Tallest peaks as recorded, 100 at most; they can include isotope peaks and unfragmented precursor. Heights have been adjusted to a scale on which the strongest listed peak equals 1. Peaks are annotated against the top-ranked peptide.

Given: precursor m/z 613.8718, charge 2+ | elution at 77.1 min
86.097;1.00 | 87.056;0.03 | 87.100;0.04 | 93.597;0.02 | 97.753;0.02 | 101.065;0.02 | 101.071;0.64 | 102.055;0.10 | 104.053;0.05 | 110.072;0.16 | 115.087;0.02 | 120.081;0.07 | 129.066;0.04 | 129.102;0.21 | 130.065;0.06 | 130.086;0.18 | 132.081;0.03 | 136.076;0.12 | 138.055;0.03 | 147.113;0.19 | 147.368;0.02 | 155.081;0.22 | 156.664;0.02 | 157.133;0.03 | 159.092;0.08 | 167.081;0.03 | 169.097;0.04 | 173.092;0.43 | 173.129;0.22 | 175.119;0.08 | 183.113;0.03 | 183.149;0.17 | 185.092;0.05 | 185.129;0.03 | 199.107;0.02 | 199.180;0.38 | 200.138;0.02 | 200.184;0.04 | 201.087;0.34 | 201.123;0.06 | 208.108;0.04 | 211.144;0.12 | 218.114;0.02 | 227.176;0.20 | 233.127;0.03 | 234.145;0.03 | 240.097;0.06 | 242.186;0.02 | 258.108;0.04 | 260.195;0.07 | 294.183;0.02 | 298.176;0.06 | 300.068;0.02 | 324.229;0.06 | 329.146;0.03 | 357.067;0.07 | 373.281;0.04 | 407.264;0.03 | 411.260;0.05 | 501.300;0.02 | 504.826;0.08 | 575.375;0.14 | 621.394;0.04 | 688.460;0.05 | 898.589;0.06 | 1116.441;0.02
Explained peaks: immonium L/I 86.10, immonium L/I isotope 87.10, immonium Q 101.07, immonium E 102.06, y1-H2O 129.10, y1-NH3 130.09, y1 147.11, a2 173.09, b2 201.09, y2-H2O 242.19, y2 260.20, internal PLI 324.23, b3 329.15, y3 373.28, y9-H2O++ 504.83, y5 575.38, y6 688.46, y8 898.59
Potential peptides:
- AEQPLITTILK - secure, 99%
Modified residues: none
Chemical formula: C56H99N13O17
Monoisotopic mass: 1225.7282 Da
Mass error: +0.7 ppm
Matched intensity: 54%
Backbone bonds with an ion: 7 of 10
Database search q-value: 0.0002
Source protein: Methionine import ATP-binding protein MetN (metN, A0A0B6ANN4)
Location: 276-286
Taxon: Priestia megaterium
Measured neutral mass: 1225.729 Da
Residues the ladder does not order: A1-E2, P4-L5

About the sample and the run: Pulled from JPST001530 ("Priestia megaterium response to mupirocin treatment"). Species: Priestia megaterium NBRC 15308 = ATCC 14581. Recorded for this sample: strain: NBRC 15308 (ATCC 14581). Proteolytic enzyme: trypsin. Which instrument? Q Exactive.